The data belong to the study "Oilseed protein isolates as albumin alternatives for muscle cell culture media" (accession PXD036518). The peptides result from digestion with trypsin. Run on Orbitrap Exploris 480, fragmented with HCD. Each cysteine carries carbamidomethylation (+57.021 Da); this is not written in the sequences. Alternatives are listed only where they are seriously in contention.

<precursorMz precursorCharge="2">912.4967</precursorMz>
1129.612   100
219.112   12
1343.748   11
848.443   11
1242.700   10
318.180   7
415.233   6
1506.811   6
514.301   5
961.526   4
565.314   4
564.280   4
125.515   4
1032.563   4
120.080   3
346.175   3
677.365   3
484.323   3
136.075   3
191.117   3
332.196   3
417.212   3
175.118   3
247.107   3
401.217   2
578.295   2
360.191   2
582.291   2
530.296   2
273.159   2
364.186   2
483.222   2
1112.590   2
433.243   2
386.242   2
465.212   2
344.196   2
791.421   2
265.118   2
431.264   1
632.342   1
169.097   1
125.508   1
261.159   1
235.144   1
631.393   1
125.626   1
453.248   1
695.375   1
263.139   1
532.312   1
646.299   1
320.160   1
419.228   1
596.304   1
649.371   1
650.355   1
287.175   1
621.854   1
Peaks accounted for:
175.118 y1
484.323 y4
631.393 y5
791.421 y6
848.443 y7
961.526 y8
1032.563 y9
1129.612 y10
565.314 y10^2+
1242.700 y11
621.854 y11^2+
1343.748 y12
1506.811 y13
219.112 b2
318.180 b3
582.291 b5
695.375 b6
1112.590 y10-NH3
564.280 b5-H2O
677.365 b6-H2O
191.117 a2
169.097 int. PA
235.144 int. VY-CO
247.107 int. YT-H2O
263.139 int. VY
265.118 int. YT
346.175 int. VYT-H2O
364.186 int. VYT
646.299 int. PALGCF
120.080 Imm-F
136.075 Imm-Y
Possible peptides: {"FAVYTLPALGCFPIVR": "firm"}
Precursor error: -0.8 ppm
Intensity explained: 79%
From protein: BnaC06g06810D protein (BnaC06g06810D, A0A078HIJ4)
Protein's organism: Brassica napus
Measured neutral mass: 1822.979 Da
Order not fixed by the main ion series: F1-A2, P13-V15